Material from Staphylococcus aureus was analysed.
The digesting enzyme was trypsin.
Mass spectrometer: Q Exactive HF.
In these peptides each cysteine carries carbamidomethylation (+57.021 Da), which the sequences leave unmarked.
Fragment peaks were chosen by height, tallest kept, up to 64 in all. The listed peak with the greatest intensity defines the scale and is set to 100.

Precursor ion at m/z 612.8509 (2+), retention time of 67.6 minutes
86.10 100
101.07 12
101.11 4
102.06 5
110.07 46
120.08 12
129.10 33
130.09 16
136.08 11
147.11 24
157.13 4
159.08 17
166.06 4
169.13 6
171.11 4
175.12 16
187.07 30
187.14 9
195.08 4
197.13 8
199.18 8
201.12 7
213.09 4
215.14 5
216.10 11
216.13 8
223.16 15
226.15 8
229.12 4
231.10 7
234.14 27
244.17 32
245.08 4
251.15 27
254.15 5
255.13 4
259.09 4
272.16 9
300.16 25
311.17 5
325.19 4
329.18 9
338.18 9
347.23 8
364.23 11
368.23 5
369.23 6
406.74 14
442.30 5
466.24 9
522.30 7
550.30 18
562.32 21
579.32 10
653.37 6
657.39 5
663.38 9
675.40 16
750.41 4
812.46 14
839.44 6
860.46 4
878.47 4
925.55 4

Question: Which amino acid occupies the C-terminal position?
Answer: K, lysine.

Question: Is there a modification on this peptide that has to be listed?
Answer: No modification to report.

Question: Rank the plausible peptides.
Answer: DALLHISQISK (prob. 0.99)

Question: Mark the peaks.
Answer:
- immonium L/I, 86.10
- immonium Q, 101.07
- immonium K, 101.11
- immonium H, 110.07
- y1-H2O, 129.10
- y1-NH3, 130.09
- y1, 147.11
- a2, 159.08
- b2, 187.07
- internal-IS, 201.12
- internal-SQ, 216.10
- y2-H2O, 216.13
- internal-LH-CO, 223.16
- y2, 234.14
- internal-LH, 251.15
- a3, 272.16
- b3, 300.16
- internal-ISQ-H2O, 311.17
- internal-ISQ, 329.18
- internal-HIS, 338.18
- y3, 347.23
- internal-LLH, 364.23
- y7^2, 406.74
- internal-HISQ, 466.24
- a5, 522.30
- b5, 550.30
- y5, 562.32
- y6-H2O, 657.39
- b6, 663.38
- y6, 675.40
- b7, 750.41
- y7, 812.46
- b8-H2O, 860.46
- b8, 878.47
- y8, 925.55